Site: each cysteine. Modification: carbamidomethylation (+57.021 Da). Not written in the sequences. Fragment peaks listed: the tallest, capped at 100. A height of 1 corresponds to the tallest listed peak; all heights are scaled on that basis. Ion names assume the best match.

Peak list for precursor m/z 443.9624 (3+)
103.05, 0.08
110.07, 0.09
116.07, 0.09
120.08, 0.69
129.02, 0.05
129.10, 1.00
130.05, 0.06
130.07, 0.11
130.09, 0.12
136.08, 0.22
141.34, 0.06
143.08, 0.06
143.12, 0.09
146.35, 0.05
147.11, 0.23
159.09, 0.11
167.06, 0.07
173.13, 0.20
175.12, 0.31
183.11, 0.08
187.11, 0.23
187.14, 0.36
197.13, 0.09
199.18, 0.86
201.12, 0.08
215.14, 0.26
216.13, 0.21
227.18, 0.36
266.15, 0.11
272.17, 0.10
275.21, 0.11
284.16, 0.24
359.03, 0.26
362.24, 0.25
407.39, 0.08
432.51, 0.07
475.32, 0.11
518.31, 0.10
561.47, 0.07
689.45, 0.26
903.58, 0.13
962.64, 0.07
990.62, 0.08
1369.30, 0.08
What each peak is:
ion	m/z
y(1)	147.11
y(2)	275.21
y(3)	362.24
y(4)	475.32
y(6)	689.45
y(8)	903.58
y(9)	990.62
b(2)	227.18
y(1)-H2O	129.10
y(1)-NH3	130.09
a(2)	199.18
Call: LLLSTLTLLSKK
Confidence in the match: 99%
Modified residues: none | Theoretical neutral mass: 1328.8643 Da | Precursor mass error: +0.8 ppm | Intensity explained: 42% | Protein: Glucosamine 6-phosphate N-acetyltransferase (GNPNAT1, Q96EK6) | Species: Homo sapiens | Neutral mass: 1328.865 Da | Order not shown by the fragments: T5-L6, T7-L8

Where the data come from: Sample from Homo sapiens. The sample: material: breast tumor biopsy tissue; clinical group: breast adenocarcinoma. Proteolysis: trypsin. Fragmentation: HCD.